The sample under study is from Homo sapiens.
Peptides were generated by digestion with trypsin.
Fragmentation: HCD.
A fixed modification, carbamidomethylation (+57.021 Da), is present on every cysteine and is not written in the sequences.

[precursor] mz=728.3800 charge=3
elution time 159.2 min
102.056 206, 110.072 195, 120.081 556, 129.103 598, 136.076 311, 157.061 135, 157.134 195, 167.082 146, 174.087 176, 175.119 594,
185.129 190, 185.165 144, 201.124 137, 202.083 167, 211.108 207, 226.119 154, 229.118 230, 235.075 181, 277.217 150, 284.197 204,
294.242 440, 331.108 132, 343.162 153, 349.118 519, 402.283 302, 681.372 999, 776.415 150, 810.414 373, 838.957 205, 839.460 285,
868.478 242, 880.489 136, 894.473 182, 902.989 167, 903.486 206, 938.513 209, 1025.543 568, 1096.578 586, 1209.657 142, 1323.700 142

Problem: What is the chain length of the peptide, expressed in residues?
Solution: Residue count: 19.

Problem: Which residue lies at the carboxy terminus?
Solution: R, arginine.

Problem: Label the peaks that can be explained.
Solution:
mz,ion
175.119,y1 +R
681.372,y5
810.414,y6 +E
938.513,y7 +K
1025.543,y8 +S
1096.578,y9 +A
1209.657,y10 +L
1323.700,y11 +N
776.415,y13^2+ +VE
868.478,y15^2+ +AL
202.083,b2 +NS
349.118,b3 +M[Oxidation]
331.108,b3-H2O
174.087,a2
157.134,AL-CO internal
185.129,AL internal
201.124,VE-CO internal
211.108,VE-H2O internal
229.118,VE internal
235.075,SM[Oxidation] internal
284.197,VAL internal
343.162,VEN internal
102.056,immonium E
120.081,immonium F
136.076,immonium Y

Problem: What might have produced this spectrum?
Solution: NSM[Oxidation]VALVENLASKEPFYVR
How sure: 0.99

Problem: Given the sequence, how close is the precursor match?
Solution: Computed m/z 728.3770, giving +4.1 ppm error.

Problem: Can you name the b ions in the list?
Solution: b2 and b3.